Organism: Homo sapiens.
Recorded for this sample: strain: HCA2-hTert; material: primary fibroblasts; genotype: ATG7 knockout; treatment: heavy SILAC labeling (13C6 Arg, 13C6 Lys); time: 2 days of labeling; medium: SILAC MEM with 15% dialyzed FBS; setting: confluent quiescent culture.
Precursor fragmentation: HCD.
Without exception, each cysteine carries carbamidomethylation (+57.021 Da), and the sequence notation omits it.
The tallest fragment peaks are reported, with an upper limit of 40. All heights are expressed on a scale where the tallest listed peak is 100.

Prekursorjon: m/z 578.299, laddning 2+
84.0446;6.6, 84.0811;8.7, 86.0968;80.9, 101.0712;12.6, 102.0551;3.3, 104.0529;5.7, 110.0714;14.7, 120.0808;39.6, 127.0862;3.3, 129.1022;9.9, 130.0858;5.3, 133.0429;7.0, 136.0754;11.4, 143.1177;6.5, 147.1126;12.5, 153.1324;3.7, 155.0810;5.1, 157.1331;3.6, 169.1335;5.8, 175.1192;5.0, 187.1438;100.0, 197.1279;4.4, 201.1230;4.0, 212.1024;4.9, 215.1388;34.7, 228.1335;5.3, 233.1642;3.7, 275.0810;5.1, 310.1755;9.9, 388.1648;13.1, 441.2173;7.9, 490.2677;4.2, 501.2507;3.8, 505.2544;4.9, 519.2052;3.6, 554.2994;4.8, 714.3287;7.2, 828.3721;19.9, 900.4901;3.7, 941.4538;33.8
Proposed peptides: {"TLLNCLMYK": "near certain"}
Calculated monoisotopic mass: 1154.5828 Da | Explained intensity: 74% | Protein match: Dolichyl-diphosphooligosaccharide--protein glycosyltransferase subunit STT3B (STT3B, Q8TCJ2) | Location: 711-719 | Protein's organism: Homo sapiens | Observed mass: 1154.583 Da
Peak annotations: 84.0811 -> K-NH3 immonium | 86.0968 -> L/I immonium | 104.0529 -> M immonium | 129.1022 -> y1-H2O | 130.0858 -> y1-NH3 | 133.0429 -> C(cam) immonium | 136.0754 -> Y immonium | 147.1126 -> y1 | 187.1438 -> a2 | 197.1279 -> b2-H2O | 215.1388 -> b2 | 228.1335 -> internal LN | 275.0810 -> internal NC | 310.1755 -> y2 | 388.1648 -> internal LNC | 441.2173 -> y3 | 501.2507 -> internal LLNC | 519.2052 -> internal NCLM | 554.2994 -> y4 | 714.3287 -> y5 | 828.3721 -> y6 | 941.4538 -> y7